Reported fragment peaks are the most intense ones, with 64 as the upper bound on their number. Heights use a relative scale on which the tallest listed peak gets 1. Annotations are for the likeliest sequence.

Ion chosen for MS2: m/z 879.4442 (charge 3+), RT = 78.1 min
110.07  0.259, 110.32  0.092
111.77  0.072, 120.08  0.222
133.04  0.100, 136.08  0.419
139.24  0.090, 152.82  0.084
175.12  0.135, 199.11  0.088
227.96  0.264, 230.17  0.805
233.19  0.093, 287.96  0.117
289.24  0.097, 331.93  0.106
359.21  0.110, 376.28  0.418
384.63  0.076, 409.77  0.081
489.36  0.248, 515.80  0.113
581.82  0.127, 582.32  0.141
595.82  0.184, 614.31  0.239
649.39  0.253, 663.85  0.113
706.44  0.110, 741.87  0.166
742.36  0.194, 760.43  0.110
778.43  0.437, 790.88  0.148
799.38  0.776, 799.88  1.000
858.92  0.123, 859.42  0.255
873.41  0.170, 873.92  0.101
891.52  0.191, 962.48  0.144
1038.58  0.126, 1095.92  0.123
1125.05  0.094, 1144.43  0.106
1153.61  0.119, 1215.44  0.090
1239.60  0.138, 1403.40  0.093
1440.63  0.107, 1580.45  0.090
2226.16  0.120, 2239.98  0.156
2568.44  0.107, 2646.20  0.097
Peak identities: no ion series assigned
Sequences that fit: unidentified

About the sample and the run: Sample origin: Drosophila melanogaster. The sample: material: embryos; time: 18-24 h after egg laying; extract: anti-HA immunoprecipitation; mixed conditions: BRWD3-HA IP and Oregon-R control IP, 3 replicates each. Cleaved with trypsin. Data were collected with HCD fragmentation on Orbitrap Fusion.